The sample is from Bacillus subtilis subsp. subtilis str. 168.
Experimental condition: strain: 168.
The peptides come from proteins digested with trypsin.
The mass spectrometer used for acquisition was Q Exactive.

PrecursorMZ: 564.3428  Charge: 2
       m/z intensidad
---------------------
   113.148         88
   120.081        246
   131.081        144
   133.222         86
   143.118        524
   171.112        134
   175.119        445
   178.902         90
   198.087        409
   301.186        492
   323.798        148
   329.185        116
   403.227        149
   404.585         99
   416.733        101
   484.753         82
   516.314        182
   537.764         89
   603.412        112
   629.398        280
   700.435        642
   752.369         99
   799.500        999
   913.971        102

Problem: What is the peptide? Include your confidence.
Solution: ASGIVAILLDR (confidence 0.99)

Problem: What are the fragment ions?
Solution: 175.119 = y1, 403.227 = y3, 516.314 = y4, 629.398 = y5, 700.435 = y6, 799.500 = y7, 329.185 = b4, 198.087 = b3-H2O, 131.081 = a2, 301.186 = a4, 143.118 = int(GI-CO), 171.112 = int(GI)

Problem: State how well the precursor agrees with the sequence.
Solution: The computed m/z is 564.3428; the error is therefore 0.0 ppm.

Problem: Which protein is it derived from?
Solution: Glycine--tRNA ligase beta subunit (glyS, P54381), residues 484 to 494.

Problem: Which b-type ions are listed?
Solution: b4.